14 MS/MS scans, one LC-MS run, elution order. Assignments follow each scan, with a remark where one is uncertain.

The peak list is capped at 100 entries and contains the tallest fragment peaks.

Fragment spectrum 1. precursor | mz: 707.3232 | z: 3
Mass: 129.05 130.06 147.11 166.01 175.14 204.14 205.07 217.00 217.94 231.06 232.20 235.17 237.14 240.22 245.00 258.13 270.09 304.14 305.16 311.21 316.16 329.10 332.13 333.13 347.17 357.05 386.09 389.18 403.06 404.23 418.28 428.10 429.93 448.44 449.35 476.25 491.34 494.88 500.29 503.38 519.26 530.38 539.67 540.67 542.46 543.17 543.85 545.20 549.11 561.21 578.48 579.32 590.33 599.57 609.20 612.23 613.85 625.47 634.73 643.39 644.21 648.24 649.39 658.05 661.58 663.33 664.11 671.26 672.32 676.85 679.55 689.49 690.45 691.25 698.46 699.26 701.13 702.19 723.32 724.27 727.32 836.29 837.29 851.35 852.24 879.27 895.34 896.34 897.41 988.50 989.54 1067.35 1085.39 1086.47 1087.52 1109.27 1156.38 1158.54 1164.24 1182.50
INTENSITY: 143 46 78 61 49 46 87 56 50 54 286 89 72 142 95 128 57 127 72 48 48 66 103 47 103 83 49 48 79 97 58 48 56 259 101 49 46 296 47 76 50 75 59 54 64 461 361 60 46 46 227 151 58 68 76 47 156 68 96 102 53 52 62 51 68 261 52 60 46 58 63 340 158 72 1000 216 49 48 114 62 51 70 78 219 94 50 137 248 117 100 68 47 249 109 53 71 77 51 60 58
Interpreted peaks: 147.11 = y1+, 347.17 = y3+, 476.25 = y4+, 896.34 = y8+, 237.14 = b2+, 609.20 = b5+, 723.32 = b6+, 836.29 = b7+, 689.49 = b13++, 129.05 = y1-H2O+, 897.41 = y8+ iso1
Sequence: VHENENIGTTEPGEHQ[Deamidated]EAK - 60%; alternatively VHENEN[Deamidated]IGTTEPGEHQEAK - 30%
Positional isomers that this scan does not fully resolve.
Source protein: SPARC-like protein 1 (SPARCL1, Q14515)

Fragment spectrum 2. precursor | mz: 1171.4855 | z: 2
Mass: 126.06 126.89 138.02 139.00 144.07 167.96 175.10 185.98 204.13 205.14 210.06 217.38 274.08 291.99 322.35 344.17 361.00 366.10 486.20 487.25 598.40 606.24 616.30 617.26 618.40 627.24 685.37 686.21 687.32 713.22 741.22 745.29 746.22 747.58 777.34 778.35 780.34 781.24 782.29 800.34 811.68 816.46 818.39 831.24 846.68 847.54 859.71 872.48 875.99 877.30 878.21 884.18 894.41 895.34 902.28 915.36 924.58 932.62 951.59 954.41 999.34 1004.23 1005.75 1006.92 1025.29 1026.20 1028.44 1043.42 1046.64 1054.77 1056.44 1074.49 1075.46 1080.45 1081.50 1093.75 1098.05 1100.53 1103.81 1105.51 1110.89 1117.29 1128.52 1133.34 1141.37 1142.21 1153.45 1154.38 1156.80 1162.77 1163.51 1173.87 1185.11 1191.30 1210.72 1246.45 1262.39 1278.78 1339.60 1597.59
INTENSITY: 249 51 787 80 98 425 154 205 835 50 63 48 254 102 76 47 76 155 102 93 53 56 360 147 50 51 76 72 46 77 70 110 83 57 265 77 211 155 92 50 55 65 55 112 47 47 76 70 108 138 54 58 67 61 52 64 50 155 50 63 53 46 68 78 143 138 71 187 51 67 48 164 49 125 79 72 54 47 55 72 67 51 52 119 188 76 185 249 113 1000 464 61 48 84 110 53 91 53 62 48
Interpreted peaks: none
Sequence: unknown

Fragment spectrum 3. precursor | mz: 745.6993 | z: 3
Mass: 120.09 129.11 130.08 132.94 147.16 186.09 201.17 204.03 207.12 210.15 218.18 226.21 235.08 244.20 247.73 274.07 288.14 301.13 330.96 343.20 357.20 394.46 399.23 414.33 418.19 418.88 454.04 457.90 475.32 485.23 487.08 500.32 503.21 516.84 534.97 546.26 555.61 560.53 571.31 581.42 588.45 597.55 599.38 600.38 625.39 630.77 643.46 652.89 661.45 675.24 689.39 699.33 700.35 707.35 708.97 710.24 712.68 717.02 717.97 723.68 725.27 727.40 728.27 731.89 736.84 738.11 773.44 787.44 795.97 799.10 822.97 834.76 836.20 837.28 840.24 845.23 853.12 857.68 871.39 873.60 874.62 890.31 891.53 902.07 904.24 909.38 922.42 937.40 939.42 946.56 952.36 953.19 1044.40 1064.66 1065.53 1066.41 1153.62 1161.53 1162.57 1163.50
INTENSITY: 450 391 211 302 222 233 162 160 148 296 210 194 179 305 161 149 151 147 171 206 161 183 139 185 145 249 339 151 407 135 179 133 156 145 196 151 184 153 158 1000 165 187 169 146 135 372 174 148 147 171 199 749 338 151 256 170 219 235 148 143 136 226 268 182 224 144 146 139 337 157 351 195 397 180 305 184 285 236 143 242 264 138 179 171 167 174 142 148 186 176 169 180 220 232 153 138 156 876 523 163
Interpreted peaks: 343.20 = y3+, 414.33 = y4+, 699.33 = y7+, 836.20 = y8+, 475.32 = y9++, 1161.53 = y11+, 581.42 = y11++, 630.77 = y12++, 731.89 = y14++, 795.97 = y15++, 853.12 = y16++, 909.38 = y17++, 953.19 = y18++, 330.96 = b3+, 418.19 = b4+, 773.44 = b7+, 837.28 = y8+ iso1, 1162.57 = y11+ iso1
Sequence: LGC[Carbamidomethyl]SLNQN[Deamidated]SVPDIHGVEAPAR - 80%; alternatively LGC[Carbamidomethyl]SLNQ[Deamidated]NSVPDIHGVEAPAR - 10%
Positional isomers that this scan does not fully resolve.
Source protein: Dystroglycan 1 (DAG1, Q14118)

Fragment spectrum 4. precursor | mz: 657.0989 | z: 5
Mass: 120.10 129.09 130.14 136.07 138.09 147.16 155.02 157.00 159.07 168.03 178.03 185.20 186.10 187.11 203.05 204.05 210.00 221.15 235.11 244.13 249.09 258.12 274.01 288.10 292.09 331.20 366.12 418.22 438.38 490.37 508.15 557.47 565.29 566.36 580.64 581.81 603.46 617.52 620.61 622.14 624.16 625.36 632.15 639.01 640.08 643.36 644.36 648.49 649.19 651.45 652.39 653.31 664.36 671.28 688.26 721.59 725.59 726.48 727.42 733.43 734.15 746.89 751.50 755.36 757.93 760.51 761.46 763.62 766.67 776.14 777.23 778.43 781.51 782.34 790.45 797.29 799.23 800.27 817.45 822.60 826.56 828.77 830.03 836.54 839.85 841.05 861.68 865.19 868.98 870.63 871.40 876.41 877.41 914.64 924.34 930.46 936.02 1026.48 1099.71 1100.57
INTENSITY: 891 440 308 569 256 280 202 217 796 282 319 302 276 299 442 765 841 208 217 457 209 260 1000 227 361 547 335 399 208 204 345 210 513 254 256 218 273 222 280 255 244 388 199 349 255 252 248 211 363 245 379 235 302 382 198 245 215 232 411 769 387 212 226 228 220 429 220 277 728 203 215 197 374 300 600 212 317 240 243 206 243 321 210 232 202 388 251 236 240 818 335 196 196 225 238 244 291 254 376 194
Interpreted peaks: 147.16 = y1+, 331.20 = y3+, 418.22 = y4+, 565.29 = y5+, 664.36 = y6+, 1099.71 = y19++, 733.43 = y19+++, 766.67 = y20+++, 828.77 = y21+++, 185.20 = b2+, 288.10 = b3+, 508.15 = b5+, 671.28 = b6+, 799.23 = b7+, 129.09 = y1-H2O+, 157.00 = a2+, 120.10 = immonium F, 136.07 = immonium Y, 159.07 = immonium W, 566.36 = y5+ iso1
Sequence: SPCYGYQWVSEEHEEAHHTAYLVFSPSK - 99%
Monoisotopic mass: 3280.4560 Da | Matched intensity: 27% | Source protein: Alpha-2-macroglobulin (A2M, P01023)

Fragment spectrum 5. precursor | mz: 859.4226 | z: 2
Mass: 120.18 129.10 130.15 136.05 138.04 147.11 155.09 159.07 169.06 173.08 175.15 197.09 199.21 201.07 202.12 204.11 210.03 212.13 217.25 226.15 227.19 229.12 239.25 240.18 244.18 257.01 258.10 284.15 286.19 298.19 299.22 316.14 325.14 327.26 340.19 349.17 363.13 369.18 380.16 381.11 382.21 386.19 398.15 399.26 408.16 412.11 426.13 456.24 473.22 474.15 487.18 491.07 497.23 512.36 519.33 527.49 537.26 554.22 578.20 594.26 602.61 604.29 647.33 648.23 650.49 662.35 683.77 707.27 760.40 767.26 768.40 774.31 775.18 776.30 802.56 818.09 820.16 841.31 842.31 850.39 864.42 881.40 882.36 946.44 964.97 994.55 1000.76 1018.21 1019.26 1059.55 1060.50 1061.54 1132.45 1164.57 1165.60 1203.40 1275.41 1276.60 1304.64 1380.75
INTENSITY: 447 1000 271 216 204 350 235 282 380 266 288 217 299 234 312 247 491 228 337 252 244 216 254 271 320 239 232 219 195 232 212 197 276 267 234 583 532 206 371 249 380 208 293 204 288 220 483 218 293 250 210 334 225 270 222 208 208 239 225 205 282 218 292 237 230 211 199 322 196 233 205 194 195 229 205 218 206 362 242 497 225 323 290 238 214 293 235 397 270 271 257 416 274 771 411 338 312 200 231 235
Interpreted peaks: 363.13 = y3+, 491.07 = y4+, 767.26 = y6+, 881.40 = y7+, 994.55 = y8+, 1164.57 = y10+, 173.08 = b2+, 426.13 = b5+, 554.22 = b6+, 473.22 = y4-H2O+, 155.09 = b2-H2O+, 408.16 = b5-H2O+, 537.26 = b6-NH3+, 594.26 = b7-NH3+, 707.27 = b8-NH3+, 202.12 = a3+, 398.15 = a5+, 850.39 = p-H2O++, 120.18 = immonium F, 1165.60 = y10+ iso1
Sequence: GDGPVQGIINFEQKES - 99%
Monoisotopic mass: 1716.8319 Da | Matched intensity: 25% | Source protein: Superoxide dismutase [Cu-Zn] (SOD1, P00441)

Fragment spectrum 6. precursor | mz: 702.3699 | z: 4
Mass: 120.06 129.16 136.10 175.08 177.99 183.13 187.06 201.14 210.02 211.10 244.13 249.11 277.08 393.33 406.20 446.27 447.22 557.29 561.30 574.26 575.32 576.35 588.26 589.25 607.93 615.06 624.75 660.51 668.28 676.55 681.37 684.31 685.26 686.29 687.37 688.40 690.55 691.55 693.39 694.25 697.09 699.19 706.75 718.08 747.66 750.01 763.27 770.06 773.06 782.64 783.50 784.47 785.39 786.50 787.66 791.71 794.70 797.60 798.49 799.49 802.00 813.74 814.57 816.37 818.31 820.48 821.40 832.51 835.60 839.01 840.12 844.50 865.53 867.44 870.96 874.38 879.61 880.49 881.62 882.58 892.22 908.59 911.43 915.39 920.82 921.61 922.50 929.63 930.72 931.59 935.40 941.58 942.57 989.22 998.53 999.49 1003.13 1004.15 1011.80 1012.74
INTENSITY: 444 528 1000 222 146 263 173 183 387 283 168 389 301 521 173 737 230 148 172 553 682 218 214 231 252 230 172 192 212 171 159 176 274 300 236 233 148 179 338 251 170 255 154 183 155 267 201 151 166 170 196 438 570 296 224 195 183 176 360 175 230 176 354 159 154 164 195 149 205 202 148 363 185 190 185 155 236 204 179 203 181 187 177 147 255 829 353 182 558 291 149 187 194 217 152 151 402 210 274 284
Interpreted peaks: 175.08 = y1+, 446.27 = y4+, 575.32 = y5+, 785.39 = y7+, 393.33 = y7++, 277.08 = b2+, 406.20 = b3+, 693.39 = b11++, 750.01 = b12++, 879.61 = b14++, 1011.80 = b16++, 249.11 = a2+, 844.50 = b21+++ or y21+++, 136.10 = immonium Y, 447.22 = y4+ iso1, 576.35 = y5+ iso1, 786.50 = y7+ iso1
Sequence: YLEVQYKPQVHIQMTYPLQ[Deamidated]GLTR - 55%; alternatively YLEVQYKPQVHIQ[Deamidated]MTYPLQGLTR - 25%
Positional isomers that this scan does not fully resolve.
Source protein: Cell adhesion molecule 1 (CADM1, Q9BY67)

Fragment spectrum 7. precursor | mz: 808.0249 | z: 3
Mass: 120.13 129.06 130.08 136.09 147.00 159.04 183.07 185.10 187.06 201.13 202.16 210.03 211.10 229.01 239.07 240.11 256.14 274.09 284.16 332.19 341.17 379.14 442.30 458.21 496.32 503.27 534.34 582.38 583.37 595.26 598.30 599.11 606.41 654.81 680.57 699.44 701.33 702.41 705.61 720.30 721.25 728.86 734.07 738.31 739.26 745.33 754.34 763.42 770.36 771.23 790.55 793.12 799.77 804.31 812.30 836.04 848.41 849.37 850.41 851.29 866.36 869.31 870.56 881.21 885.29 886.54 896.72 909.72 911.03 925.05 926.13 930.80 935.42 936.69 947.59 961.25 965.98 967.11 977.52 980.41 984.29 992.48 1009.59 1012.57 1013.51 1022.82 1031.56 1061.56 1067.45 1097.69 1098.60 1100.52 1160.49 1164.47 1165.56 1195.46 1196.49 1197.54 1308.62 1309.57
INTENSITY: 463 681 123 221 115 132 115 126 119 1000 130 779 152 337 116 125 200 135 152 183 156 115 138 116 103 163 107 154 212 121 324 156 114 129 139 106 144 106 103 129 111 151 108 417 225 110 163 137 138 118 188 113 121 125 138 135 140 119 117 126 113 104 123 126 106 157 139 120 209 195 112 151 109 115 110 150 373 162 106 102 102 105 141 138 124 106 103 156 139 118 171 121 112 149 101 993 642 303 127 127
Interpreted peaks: 147.00 = y1+, 341.17 = y3+, 738.31 = y6+, 1098.60 = y10+, 1195.46 = y11+, 598.30 = y11++, 1308.62 = y12+, 654.81 = y12++, 965.98 = y18++, 1097.69 = y21++, 229.01 = b2+, 332.19 = b3+, 984.29 = b19++, 129.06 = y1-H2O+, 720.30 = y6-H2O+, 201.13 = a2+, 136.09 = immonium Y, 159.04 = immonium W, 739.26 = y6+ iso1, 1196.49 = y11+ iso1, 1309.57 = y12+ iso1
Sequence: DLCGCYSVSSVLPGCAEPWNHGK - 90%
Monoisotopic mass: 2421.0552 Da | Matched intensity: 37% | Source protein: Immunoglobulin heavy constant alpha 1 (IGHA1, P01876)

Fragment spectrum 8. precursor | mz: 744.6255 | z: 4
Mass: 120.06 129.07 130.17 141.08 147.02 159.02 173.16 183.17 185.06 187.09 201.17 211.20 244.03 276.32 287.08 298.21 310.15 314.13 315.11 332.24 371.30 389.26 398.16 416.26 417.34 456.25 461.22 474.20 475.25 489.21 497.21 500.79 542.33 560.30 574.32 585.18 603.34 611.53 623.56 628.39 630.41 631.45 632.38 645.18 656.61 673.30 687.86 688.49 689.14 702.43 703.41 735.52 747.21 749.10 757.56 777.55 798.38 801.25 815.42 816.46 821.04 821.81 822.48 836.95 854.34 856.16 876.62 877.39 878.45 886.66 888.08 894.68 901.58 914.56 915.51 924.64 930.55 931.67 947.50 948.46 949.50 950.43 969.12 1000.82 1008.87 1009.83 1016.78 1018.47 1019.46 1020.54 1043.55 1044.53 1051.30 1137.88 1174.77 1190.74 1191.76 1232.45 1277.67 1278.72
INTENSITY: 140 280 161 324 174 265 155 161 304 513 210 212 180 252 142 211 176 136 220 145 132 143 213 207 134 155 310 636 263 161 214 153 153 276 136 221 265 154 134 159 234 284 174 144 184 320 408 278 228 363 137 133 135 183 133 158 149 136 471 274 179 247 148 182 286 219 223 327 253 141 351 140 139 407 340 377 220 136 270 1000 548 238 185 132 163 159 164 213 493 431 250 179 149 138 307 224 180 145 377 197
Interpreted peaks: 147.02 = y1+, 389.26 = y3+, 631.45 = y5+, 877.39 = y7+, 948.46 = y8+, 1019.46 = y9+, 688.49 = y12++, 1174.77 = y20++, 888.08 = y23+++, 187.09 = b2+, 315.11 = b3+, 416.26 = b4+, 628.39 = b6+, 129.07 = y1-H2O+, 398.16 = b4-H2O+, 497.21 = b5-H2O+, 735.52 = b13-H2O++, 159.02 = a2+, 287.08 = a3+, 949.50 = y8+ iso1
Sequence: ADQTVLTEDEKKELENLAAMDLELQ[Deamidated]K - 98%
Monoisotopic mass: 2974.4693 Da | Matched intensity: 27% | Source protein: Secretogranin-1 (CHGB, P05060)

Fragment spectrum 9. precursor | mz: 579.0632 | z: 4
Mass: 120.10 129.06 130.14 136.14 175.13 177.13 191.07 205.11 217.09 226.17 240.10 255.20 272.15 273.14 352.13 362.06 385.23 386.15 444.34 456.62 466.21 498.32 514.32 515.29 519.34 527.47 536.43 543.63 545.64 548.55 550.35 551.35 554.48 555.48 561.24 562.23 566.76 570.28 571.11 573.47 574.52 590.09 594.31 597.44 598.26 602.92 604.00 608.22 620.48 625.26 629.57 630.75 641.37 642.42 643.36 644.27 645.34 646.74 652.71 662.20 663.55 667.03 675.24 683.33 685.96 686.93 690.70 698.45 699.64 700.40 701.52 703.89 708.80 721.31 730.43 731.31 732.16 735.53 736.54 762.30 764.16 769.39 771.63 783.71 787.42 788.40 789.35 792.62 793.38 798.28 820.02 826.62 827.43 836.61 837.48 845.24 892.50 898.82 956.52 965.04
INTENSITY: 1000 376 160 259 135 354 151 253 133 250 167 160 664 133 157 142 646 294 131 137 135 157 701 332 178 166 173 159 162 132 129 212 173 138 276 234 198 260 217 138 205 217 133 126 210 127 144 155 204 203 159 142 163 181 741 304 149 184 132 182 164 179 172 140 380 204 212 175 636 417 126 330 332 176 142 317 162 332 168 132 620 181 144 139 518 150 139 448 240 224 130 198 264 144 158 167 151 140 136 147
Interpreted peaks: 175.13 = y1+, 272.15 = y2+, 385.23 = y3+, 514.32 = y4+, 643.36 = y5+, 730.43 = y6+, 787.42 = y7+, 685.96 = y11++, 735.53 = y12++, 703.89 = y18+++, 205.11 = b2+, 731.31 = b7+, 550.35 = b10++, 764.16 = b13++, 792.62 = b14++, 965.04 = b17++, 255.20 = y2-NH3+, 769.39 = y7-H2O+, 177.13 = a2+, 120.10 = immonium F, 644.27 = y5+ iso1, 732.16 = b7+ iso1, 788.40 = y7+ iso1
Sequence: GFSPKDVLVRWLQGSQ[Deamidated]ELPR - 80%

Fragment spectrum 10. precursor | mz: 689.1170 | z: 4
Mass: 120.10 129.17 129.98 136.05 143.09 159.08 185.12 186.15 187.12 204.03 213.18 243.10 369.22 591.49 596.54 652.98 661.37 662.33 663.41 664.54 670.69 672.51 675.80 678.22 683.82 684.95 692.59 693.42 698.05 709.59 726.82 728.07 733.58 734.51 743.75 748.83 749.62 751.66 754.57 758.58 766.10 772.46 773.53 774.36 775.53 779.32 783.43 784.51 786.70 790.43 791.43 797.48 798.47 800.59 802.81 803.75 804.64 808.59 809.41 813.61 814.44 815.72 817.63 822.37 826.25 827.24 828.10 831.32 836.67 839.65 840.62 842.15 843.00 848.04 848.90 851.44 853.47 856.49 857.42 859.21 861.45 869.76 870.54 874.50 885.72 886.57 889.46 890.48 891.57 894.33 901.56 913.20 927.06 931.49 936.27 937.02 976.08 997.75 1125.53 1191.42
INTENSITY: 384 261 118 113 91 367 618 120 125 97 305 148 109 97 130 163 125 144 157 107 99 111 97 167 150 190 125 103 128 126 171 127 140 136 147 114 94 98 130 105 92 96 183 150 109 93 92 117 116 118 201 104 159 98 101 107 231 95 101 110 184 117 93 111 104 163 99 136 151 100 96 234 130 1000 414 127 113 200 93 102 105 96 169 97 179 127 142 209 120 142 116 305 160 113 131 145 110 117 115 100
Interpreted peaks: 204.03 = y2+, 591.49 = y5+, 662.33 = y6+, 790.43 = y7+, 889.46 = y8+, 709.59 = y12++, 848.04 = y22+++, 213.18 = b2+, 851.44 = b8+, 185.12 = a2+, 159.08 = immonium W
Sequence: VLTGNPRLDLQEIN[Deamidated]NWVQAQMKGK - 30%; alternatively VLTGNPRLDLQEINN[Deamidated]WVQAQMKGK - 20%; alternatively VLTGNPRLDLQEINNWVQ[Deamidated]AQMKGK - 20%; alternatively VLTGNPRLDLQEINNWVQAQ[Deamidated]MKGK - 10%
Positional isomers that this scan does not fully resolve.
Source protein: Pigment epithelium-derived factor (SERPINF1, P36955)

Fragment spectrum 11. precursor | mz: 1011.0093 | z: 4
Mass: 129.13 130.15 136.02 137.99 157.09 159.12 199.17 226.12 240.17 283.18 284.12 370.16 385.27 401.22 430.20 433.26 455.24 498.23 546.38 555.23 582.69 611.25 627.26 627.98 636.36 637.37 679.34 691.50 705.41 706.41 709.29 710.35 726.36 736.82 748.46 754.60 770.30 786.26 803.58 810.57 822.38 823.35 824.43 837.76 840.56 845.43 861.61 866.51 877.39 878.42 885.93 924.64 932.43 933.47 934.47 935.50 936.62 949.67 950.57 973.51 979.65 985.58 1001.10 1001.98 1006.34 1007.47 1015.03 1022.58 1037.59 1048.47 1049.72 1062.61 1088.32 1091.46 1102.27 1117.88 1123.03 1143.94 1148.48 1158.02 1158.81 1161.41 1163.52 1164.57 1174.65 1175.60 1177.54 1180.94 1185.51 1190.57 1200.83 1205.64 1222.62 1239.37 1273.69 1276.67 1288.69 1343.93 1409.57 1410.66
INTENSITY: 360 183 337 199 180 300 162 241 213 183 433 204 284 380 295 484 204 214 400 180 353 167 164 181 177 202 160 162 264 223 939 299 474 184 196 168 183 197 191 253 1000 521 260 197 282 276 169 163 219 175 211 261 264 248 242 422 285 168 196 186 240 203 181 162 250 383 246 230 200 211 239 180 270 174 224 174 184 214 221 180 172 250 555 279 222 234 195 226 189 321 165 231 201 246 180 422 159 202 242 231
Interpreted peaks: 433.26 = y4+, 546.38 = y5+, 709.29 = y6+, 822.38 = y7+, 935.50 = y8+, 1048.47 = y9+, 1273.69 = y11+, 950.57 = y17++, 1007.47 = y18++, 1239.37 = y21++, 1174.65 = b11+, 1288.69 = b12+, 1015.03 = b17++, 157.09 = b2-H2O+ or y1-H2O+, 726.36 = b13++ or y19+++, 840.56 = b8+ or b15++, 136.02 = immonium Y, 159.12 = immonium W, 710.35 = y6+ iso1, 823.35 = y7+ iso1, 936.62 = y8+ iso1
Sequence: SSQSLLHSNGYNYLDWYLQ[Deamidated]KPGQSPQLLIYLGSNR - 60%; alternatively SSQSLLHSNGYNYLDWYLQKPGQ[Deamidated]SPQLLIYLGSNR - 20%; alternatively SSQSLLHSNGYNYLDWYLQKPGQSPQLLIYLGSNR selected as M+1 - 15%
Source protein: Immunoglobulin kappa variable 2D-28 (IGKV2D-28, P01615)

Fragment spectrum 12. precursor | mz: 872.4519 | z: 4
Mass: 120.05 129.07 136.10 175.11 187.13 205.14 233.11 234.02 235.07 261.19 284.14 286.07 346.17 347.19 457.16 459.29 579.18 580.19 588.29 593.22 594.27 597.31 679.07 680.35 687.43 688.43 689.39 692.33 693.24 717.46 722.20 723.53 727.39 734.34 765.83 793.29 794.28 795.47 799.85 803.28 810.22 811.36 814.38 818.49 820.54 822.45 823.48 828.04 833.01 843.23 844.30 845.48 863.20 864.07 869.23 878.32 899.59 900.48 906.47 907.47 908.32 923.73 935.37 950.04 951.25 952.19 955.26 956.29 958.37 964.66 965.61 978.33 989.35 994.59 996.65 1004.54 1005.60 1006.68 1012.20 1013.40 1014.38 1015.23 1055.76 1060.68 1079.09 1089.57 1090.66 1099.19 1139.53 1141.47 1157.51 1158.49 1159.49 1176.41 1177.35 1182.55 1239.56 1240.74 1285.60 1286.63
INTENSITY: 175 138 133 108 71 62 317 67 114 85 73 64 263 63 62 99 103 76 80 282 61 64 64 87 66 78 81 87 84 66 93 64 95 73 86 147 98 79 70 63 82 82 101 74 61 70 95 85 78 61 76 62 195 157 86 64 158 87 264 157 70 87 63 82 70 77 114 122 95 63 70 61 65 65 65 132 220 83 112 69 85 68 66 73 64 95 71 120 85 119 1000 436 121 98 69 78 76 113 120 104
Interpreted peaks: 175.11 = y1+, 593.22 = y5+, 692.33 = y6+, 793.29 = y7+, 906.47 = y8+, 1005.60 = y9+, 956.29 = y17++, 1014.38 = y27+++, 261.19 = b2+, 734.34 = b7+, 952.19 = b17++, 1089.57 = y10-NH3+, 233.11 = a2+, 120.05 = immonium F, 136.10 = immonium Y, 594.27 = y5+ iso1, 794.28 = y7+ iso1, 1006.68 = y9+ iso1, 1090.66 = y10-NH3+ iso1
Sequence: LFGEVTSPLFPKPYPNN[Deamidated]FETTTVITVPTGYR - 40%; alternatively LFGEVTSPLFPKPYPN[Deamidated]NFETTTVITVPTGYR - 35%
Positional isomers that this scan does not fully resolve.

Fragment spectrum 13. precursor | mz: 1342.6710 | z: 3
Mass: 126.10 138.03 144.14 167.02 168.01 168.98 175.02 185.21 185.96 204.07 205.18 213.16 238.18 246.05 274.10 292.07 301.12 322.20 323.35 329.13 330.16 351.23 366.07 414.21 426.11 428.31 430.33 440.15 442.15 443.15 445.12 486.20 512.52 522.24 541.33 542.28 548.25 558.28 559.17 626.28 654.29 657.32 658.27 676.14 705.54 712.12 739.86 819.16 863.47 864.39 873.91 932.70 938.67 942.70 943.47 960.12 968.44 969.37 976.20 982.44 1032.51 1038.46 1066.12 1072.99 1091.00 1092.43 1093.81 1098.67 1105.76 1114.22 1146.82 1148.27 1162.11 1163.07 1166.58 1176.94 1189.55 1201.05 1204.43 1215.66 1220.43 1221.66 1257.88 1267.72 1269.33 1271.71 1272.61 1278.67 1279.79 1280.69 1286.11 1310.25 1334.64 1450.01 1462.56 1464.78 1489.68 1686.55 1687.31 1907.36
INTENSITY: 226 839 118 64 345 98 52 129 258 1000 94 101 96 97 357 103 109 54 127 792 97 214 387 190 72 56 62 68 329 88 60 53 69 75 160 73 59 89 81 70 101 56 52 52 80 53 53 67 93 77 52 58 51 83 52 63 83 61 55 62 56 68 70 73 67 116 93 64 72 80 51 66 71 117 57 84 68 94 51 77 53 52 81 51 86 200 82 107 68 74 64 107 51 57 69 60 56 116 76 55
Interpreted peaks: 430.33 = y4+, 558.28 = y6+, 705.54 = y7+, 863.47 = y9+, 1278.67 = y13+, 1686.55 = y31++, 1271.71 = y35+++, 213.16 = b2+, 654.29 = b6+, 292.07 = b3-H2O+, 1032.51 = b10-NH3+, 185.21 = a2+, 541.33 = b5+ or y6-NH3+, 1092.43 = y11+ or y30+++, 1279.79 = y13+ iso1
Sequence: VIPAC[Carbamidomethyl]LPSPNYVVADRTEC[Carbamidomethyl]FITGWGETQGTFGAGLLK selected as M+1 - 75%

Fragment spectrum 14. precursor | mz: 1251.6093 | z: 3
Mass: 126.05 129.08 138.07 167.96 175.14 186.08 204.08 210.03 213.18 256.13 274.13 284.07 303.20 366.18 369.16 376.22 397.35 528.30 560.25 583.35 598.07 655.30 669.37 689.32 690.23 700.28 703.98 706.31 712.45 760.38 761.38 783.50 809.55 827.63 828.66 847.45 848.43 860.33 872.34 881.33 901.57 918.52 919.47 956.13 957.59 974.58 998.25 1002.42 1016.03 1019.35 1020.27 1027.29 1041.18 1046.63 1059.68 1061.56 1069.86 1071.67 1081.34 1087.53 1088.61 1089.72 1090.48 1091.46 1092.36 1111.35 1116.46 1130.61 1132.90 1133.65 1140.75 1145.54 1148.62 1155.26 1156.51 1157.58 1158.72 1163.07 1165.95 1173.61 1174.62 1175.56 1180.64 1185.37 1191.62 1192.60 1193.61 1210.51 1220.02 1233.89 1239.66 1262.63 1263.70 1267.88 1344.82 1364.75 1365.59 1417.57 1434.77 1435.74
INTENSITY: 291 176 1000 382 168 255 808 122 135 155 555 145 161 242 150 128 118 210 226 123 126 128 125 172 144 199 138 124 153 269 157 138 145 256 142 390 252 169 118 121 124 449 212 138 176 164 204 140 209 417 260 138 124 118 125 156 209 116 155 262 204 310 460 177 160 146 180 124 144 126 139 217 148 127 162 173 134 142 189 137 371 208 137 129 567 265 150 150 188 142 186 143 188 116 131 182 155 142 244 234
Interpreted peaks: 175.14 = y1+, 303.20 = y3+, 689.32 = y6+, 760.38 = y7+, 847.45 = y8+, 918.52 = y9+, 1019.35 = y10+, 1090.48 = y11+, 1191.62 = y12+, 1262.63 = y13+, 1434.77 = y15+, 1027.29 = y21++, 376.22 = b3+, 860.33 = b8+, 1002.42 = y10-NH3+, 1173.61 = y12-H2O+, 957.59 = b9-H2O+, 1157.58 = b11-H2O+, 560.25 = y5+ or b5+, 1174.62 = y24-H2O++ or y12-NH3+, 761.38 = y7+ iso1, 848.43 = y8+ iso1, 919.47 = y9+ iso1, 1020.27 = y10+ iso1, 1091.46 = y11+ iso1, 1158.72 = b11-H2O+ iso1, 1192.60 = y12+ iso1, 1435.74 = y15+ iso1
Sequence: VYLALGDQN[Deamidated]LSPDVTLEGDAFVATATATASAEQEGAR - 15%; alternatively VYLALGDQNLSPDVTLEGDAFVATATATASAEQEGAR selected as M+1 - 15%; alternatively VYLALGDQ[Deamidated]NLSPDVTLEGDAFVATATATASAEQEGAR - 5%

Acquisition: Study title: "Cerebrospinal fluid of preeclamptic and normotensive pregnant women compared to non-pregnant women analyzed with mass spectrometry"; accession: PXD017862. The sample was taken from Homo sapiens. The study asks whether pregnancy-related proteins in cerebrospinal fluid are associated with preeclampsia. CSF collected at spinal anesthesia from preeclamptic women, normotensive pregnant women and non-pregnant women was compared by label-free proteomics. Sample conditions: material: cerebrospinal fluid; clinical group: non-pregnant. Proteolysis was carried out with trypsin. Fragment spectra were generated by HCD and measured on Orbitrap Fusion Lumos. Expect fragment mass errors of up to 0.5 m/z.